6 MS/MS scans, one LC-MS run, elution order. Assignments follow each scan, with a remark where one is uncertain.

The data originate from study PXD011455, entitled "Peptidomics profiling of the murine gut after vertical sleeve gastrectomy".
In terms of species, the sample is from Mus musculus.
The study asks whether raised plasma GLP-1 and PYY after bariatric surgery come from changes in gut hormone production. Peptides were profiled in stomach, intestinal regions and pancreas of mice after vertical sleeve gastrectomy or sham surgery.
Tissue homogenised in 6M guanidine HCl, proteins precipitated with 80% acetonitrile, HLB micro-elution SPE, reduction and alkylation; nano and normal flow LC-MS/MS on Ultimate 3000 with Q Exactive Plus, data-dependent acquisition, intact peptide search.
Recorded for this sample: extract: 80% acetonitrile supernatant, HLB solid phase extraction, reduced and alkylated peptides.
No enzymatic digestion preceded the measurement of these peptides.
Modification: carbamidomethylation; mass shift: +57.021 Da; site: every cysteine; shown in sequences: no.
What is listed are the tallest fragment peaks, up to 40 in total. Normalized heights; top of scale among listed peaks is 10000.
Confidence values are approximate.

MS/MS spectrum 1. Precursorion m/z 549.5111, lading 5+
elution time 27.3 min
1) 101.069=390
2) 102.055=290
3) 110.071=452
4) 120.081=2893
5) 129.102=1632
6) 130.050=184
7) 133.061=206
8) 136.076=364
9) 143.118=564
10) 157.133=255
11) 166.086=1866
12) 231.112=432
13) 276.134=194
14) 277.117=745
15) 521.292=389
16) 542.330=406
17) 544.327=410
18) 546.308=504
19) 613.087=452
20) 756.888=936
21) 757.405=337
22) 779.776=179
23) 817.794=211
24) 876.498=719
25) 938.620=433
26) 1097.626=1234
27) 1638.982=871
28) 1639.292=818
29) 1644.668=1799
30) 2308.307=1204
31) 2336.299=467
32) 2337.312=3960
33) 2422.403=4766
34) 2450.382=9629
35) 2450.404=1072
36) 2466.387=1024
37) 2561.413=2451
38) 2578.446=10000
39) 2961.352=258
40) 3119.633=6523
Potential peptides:
1. AIKRCKHFELGGDKKRKGQVIQF (prob. 60%)
2. anything else (prob. 40%)
What each peak is: 101.069 (Imm-Q), 102.055 (Imm-E), 110.071 (Imm-H), 120.081 (Imm-F), 157.133 (a2), 166.086 (y1), 276.134 (y2-H2O), 277.117 (y2-NH3), 521.292 (b8++), 756.888 (b13++), 779.776 (b20+++), 876.498 (b7-H2O), 2337.312 (b20), 2422.403 (a21), 2450.382 (b21), 2561.413 (b22-NH3), 2578.446 (b22)

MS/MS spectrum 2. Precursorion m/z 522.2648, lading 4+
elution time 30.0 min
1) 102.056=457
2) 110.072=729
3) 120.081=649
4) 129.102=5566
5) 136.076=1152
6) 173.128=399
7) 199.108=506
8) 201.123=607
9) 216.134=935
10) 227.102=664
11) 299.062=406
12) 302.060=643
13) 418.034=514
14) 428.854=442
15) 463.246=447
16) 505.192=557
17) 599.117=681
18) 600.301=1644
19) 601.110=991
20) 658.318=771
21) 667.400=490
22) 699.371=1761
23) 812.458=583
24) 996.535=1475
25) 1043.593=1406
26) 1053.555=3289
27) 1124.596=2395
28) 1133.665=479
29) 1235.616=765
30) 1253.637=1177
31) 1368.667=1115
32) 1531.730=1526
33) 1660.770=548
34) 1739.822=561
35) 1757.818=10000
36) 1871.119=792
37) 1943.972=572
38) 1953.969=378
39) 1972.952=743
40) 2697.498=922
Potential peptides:
1. ISKPEYDEAGPSIVHRKC (prob. 99%)
What each peak is: 102.056 (Imm-E), 110.072 (Imm-H), 136.076 (Imm-Y), 173.128 (a2), 199.108 (int. PE-CO), 201.123 (b2), 216.134 (int. SK), 227.102 (int. PE), 463.246 (y3), 505.192 (int. PEYD), 600.301 (y4), 658.318 (y17+++), 699.371 (y5), 812.458 (y6), 996.535 (y8), 1053.555 (y9), 1124.596 (y10), 1235.616 (y11-H2O), 1253.637 (y11), 1368.667 (y12), 1531.730 (y13), 1660.770 (y14), 1739.822 (y15-H2O), 1757.818 (y15), 1972.952 (y17)

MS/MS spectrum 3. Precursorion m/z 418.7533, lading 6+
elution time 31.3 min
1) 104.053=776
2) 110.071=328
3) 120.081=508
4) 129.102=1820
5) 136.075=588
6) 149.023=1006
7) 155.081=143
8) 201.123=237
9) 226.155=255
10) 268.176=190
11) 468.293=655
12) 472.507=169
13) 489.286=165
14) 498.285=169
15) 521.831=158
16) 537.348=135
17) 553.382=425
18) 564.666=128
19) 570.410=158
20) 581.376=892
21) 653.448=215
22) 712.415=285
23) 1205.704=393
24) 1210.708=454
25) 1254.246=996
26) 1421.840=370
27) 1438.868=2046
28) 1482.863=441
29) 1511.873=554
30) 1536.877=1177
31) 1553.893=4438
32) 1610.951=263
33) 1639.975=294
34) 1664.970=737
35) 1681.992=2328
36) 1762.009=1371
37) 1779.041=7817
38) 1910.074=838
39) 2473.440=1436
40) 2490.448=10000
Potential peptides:
1. KRVTIMPKDIQLARRIRGERA (prob. 90%)
What each peak is: 104.053 (Imm-M), 201.123 (int. VT), 226.155 (int. PK), 268.176 (b2-NH3), 468.293 (b4-NH3), 581.376 (b5-NH3), 712.415 (b12++), 1254.246 (precursor++), 1421.840 (y12-NH3), 1438.868 (y12), 1536.877 (y13-NH3), 1553.893 (y13), 1664.970 (y14-NH3), 1681.992 (y14), 1762.009 (y15-NH3), 1779.041 (y15), 1910.074 (y16)

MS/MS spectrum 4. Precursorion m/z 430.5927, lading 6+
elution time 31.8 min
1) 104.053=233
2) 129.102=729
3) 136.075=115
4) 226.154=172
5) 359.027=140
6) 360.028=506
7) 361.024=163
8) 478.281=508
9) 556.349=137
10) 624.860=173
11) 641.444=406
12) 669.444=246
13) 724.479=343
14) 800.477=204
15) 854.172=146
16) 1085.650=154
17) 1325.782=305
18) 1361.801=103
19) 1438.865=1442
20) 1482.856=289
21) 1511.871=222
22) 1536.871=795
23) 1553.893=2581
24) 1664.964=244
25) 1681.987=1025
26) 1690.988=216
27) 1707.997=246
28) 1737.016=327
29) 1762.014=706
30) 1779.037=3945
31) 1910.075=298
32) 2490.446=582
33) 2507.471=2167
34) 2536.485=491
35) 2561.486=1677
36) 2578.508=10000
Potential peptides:
1. AKRVTIMPKDIQLARRIRGERA (prob. 90%)
What each peak is: 104.053 (Imm-M), 226.154 (int. PK), 556.349 (b5), 641.444 (a6), 669.444 (b6), 800.477 (b7), 1325.782 (y11), 1438.865 (y12), 1536.871 (y13-NH3), 1553.893 (y13), 1664.964 (y14-NH3), 1681.987 (y14), 1762.014 (y15-NH3), 1779.037 (y15), 1910.075 (y16), 2490.446 (y21-NH3), 2507.471 (y21), 2578.508 (precursor)

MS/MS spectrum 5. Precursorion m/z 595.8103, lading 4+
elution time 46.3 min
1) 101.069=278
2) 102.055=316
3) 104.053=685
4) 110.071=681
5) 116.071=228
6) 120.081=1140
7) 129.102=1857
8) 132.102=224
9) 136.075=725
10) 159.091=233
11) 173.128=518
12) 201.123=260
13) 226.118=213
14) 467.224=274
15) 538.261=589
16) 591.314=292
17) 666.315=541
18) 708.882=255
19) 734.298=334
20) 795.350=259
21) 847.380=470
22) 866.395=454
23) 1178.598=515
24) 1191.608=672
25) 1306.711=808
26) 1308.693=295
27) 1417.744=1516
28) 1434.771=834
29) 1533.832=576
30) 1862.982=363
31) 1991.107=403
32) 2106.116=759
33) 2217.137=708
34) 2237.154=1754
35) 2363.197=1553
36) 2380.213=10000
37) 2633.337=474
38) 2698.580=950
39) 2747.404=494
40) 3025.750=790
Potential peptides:
1. (ac)-TMDKSELVQKAKLAEQAERY (prob. 99%)
What each peak is: 101.069 (Imm-Q), 102.055 (Imm-E), 104.053 (Imm-M), 116.071 (a1), 136.075 (Imm-Y), 467.224 (y3), 538.261 (y4), 591.314 (precursor-H2O++++), 666.315 (y5), 708.882 (y12-H2O++), 734.298 (b6), 795.350 (y6), 847.380 (b7), 866.395 (y7), 1178.598 (y10), 1306.711 (y11), 1417.744 (y12-NH3), 1434.771 (y12), 1533.832 (y13), 1862.982 (y16), 1991.107 (y17), 2106.116 (y18), 2237.154 (y19), 2380.213 (precursor)

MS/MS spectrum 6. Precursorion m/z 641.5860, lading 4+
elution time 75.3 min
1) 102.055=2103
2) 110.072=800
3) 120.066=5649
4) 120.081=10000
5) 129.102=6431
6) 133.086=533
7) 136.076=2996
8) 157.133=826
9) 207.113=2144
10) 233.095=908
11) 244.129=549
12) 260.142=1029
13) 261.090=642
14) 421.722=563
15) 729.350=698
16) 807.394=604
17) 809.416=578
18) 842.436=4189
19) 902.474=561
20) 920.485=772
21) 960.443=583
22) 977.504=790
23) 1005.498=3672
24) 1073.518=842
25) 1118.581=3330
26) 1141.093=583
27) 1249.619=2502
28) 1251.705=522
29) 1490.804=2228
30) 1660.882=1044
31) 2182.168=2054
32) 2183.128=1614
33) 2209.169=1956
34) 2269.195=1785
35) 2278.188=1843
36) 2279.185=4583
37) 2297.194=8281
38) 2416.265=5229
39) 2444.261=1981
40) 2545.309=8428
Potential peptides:
1. LAGRDLTDYLMKILTERGYSFT (prob. 90%)
What each peak is: 102.055 (y1-H2O), 120.066 (y1), 120.081 (Imm-F), 136.076 (Imm-Y), 157.133 (a2), 260.142 (int. MK), 421.722 (b8++), 842.436 (b8), 960.443 (y8), 977.504 (a9), 1005.498 (b9), 1073.518 (y9), 1118.581 (b10), 1249.619 (b11), 1490.804 (b13), 2269.195 (a20), 2279.185 (b20-H2O), 2297.194 (b20), 2416.265 (a21), 2444.261 (b21)